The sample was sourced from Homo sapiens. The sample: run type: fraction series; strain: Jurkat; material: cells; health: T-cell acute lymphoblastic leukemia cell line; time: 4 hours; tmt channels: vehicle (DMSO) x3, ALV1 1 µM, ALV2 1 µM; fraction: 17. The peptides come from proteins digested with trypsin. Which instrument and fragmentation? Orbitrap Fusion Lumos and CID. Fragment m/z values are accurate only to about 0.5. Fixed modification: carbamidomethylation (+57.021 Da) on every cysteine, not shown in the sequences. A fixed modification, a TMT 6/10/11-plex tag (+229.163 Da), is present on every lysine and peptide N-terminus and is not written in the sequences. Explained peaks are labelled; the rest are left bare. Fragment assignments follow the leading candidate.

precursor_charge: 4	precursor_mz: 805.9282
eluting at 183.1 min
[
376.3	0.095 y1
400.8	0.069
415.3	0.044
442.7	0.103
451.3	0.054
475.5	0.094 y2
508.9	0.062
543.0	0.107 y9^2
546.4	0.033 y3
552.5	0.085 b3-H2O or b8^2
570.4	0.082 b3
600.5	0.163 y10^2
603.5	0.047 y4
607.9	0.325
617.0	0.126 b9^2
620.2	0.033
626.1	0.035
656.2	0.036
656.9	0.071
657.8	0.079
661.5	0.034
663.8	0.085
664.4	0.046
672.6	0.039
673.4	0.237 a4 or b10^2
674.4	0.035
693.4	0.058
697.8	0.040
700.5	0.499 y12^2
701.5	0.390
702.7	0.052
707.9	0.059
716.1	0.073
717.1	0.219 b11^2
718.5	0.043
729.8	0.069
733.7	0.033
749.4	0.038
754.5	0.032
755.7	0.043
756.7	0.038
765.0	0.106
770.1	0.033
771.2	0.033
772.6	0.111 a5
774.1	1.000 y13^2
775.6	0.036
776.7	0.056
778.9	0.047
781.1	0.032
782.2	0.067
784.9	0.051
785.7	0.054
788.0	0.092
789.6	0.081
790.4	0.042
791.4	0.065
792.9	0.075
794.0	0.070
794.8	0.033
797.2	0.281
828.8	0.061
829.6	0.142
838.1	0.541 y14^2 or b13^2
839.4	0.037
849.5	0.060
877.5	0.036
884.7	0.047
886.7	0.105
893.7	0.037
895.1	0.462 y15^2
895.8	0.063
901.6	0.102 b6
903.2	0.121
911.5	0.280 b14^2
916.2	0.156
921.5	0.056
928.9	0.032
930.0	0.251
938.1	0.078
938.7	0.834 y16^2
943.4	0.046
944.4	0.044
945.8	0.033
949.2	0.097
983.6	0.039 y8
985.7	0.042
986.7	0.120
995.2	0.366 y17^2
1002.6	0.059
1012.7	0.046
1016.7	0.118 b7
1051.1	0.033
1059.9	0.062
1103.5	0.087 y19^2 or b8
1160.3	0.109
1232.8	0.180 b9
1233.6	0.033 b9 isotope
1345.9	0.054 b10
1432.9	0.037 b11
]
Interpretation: VQLMVTDSELSNQFSIDTVGSHGAVK
Assignment confidence: 99%
Mods: only the fixed ones; Calculated monoisotopic mass: 3219.6851 Da; Matched intensity: 53%; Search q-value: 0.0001; From protein: Intermembrane lipid transfer protein VPS13A (VPS13A, Q96RL7); Position in protein: 2259-2284